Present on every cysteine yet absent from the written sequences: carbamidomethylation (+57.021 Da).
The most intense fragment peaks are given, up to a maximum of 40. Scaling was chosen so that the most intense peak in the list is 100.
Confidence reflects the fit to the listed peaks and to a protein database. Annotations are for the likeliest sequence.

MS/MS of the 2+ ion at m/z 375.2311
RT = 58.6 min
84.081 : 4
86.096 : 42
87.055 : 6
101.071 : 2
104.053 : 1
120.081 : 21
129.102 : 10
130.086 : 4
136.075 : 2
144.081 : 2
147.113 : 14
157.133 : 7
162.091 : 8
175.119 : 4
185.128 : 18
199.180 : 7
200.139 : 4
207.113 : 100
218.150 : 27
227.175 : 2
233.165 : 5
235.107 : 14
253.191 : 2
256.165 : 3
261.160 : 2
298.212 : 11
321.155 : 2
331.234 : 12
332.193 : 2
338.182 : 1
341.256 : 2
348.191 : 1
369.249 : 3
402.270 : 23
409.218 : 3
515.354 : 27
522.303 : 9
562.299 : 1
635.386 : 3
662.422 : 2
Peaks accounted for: y1 +K at 147.113 | y2 +A at 218.150 | y3 +L at 331.234 | y4 +A at 402.270 | y5 +I at 515.354 | y6 +F at 662.422 | b2 +SF at 235.107 | b3 +I at 348.191 | y1-H2O at 129.102 | y1-NH3 at 130.086 | y2-H2O at 200.139 | a2 at 207.113 | int. IA-CO at 157.133 | int. IA at 185.128 | int. FI-CO at 233.165 | int. ALA at 256.165 | int. FI at 261.160 | int. IAL at 298.212 | int. IALA at 369.249 | imm K-NH3 at 84.081 | imm L/I at 86.096 | imm F at 120.081
Interpretation: SFIALAK - near certain, 99%
Mods: none; Molecular formula: C36H60N8O9; Theoretical neutral mass: 748.4483 Da; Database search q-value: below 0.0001; From protein: Extra-cytoplasmic Solute Receptor (bug, Q1LPQ8); Protein's organism: Cupriavidus metallidurans; Order not fixed by the main ion series: none

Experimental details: Species: Cupriavidus metallidurans CH34. Sample conditions: medium: Tris-buffered mineral salt medium with sodium gluconate. Proteins were subjected to digestion with trypsin. These are HCD spectra acquired on Orbitrap Exploris 480.